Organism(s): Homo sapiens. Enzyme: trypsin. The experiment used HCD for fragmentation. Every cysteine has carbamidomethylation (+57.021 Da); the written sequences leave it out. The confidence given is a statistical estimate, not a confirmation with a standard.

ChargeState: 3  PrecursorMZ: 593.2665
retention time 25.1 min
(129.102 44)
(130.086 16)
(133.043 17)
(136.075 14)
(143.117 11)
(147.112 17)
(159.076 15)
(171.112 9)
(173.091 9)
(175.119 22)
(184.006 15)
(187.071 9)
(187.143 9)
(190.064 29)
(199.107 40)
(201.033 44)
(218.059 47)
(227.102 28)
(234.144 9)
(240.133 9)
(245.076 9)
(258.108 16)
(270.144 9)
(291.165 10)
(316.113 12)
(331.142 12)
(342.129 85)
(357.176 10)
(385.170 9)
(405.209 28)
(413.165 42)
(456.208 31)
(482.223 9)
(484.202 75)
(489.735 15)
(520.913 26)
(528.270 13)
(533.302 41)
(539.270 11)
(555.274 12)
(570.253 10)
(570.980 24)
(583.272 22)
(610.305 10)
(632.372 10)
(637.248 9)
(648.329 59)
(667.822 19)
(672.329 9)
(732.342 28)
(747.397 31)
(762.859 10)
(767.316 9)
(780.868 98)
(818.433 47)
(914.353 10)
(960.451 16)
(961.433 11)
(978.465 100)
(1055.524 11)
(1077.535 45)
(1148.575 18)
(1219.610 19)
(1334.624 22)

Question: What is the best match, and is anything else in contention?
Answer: GCPEDAAVCAVDKNGSK
Estimated probability: 99%

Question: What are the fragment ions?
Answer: y1-H2O at 129.10; y1-NH3 at 130.09; Imm-C(cam) at 133.04; int AV-CO at 143.12; y1 at 147.11; int DA-CO at 159.08; int AV at 171.11; int DA at 187.07; a2 at 190.06; int PE-CO at 199.11; b2 at 218.06; int PE at 227.10; y2 at 234.14; int ED at 245.08; int DAA at 258.11; y3 at 291.17; int EDA at 316.11; int AVC at 331.14; int PED at 342.13; int DAAV at 357.18; y4 at 405.21; int PEDA at 413.17; int PEDAA at 484.20; y9^2+ at 489.74; y15^3+ at 520.91; y5 at 533.30; y10^2+ at 539.27; int PEDAAV at 583.27; y12^2+ at 610.31; y6 at 648.33; y13^2+ at 667.82; y14^2+ at 732.34; y7 at 747.40; y15^2+ at 780.87; y8 at 818.43; y9-H2O at 960.45; y9-NH3 at 961.43; y9 at 978.47; y10 at 1077.54; y11 at 1148.58; y12 at 1219.61; y13 at 1334.62